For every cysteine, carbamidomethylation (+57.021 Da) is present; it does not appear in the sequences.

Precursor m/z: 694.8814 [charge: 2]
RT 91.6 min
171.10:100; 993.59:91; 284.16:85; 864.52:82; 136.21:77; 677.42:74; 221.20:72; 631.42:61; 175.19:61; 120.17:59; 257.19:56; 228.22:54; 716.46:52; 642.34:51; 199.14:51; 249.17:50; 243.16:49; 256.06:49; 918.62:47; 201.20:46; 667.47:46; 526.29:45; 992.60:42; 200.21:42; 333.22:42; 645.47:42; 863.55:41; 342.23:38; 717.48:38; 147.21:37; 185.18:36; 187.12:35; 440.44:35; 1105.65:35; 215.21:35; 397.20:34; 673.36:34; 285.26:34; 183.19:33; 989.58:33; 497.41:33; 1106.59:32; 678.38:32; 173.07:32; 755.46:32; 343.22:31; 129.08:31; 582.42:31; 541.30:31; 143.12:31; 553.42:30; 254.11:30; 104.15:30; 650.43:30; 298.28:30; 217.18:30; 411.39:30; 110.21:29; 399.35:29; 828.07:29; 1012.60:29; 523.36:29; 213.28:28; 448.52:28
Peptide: (+42.01)-AGIIEFAQALSAR, probable
Formula: C62H101N17O19
Error: +1.6 ppm
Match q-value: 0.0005
Precursor neutral mass: 1387.748 Da
Order taken from the database: A1-G2, Q8-L10, S11-A12
Assignments:
| m/z | ion |
|---|---|
| 120.17 | imm. F |
| 143.12 | a2+ |
| 171.10 | b2+ |
| 175.19 | y1+ |
| 228.22 | y2-H2O+ |
| 284.16 | b3+ |
| 333.22 | y3+ |
| 397.20 | b4+ |
| 526.29 | b5+ |
| 553.42 | y10++ |
| 645.47 | y6+ |
| 673.36 | b6+ |
| 716.46 | y7+ |
| 863.55 | y8+ |
| 992.60 | y9+ |
| 1105.65 | y10+ |

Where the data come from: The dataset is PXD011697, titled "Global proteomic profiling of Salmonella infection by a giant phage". The sample comes from Salmonella phage SPN3US. The sample: material: cells; medium: M9CA medium with glucose. Enzyme used for proteolysis: trypsin. Run on Orbitrap Fusion Lumos. The fragment scans are low resolution (about ±0.5 m/z).